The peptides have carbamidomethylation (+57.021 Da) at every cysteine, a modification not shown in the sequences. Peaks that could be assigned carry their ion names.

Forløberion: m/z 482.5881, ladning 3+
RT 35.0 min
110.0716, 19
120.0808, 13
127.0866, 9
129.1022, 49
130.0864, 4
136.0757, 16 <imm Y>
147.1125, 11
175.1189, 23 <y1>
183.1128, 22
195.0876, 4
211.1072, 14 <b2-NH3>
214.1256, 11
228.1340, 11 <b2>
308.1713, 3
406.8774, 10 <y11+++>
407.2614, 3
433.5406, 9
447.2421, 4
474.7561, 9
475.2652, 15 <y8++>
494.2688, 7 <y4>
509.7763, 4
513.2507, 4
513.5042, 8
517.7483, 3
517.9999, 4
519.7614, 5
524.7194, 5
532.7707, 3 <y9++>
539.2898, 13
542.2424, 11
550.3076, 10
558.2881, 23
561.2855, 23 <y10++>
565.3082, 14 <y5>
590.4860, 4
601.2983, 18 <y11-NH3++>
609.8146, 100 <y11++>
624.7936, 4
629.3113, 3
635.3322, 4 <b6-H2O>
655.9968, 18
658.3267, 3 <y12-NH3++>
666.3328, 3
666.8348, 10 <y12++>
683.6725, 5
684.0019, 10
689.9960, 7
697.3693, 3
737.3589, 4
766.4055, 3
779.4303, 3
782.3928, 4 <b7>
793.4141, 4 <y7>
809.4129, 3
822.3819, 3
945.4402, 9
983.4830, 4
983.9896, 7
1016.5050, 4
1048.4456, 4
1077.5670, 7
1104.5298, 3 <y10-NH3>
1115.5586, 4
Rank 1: INPGDREVAGYVR
Posterior probability: 99%
Modifications: none
Monoisotopic mass: 1444.7423 Da
Bond coverage: 10 of 12
From protein: Carboxypeptidase (DPMN_057838, A0A9D4C0Z6)
Protein positions: 425-437
Protein's organism: Dreissena polymorpha
Precursor neutral mass: 1444.742 Da
Order not fixed by the main ion series: G10-V12

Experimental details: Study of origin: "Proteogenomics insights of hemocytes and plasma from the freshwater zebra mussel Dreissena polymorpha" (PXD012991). Organism: Dreissena polymorpha. Digestion was done with trypsin. Source instrument: Q Exactive.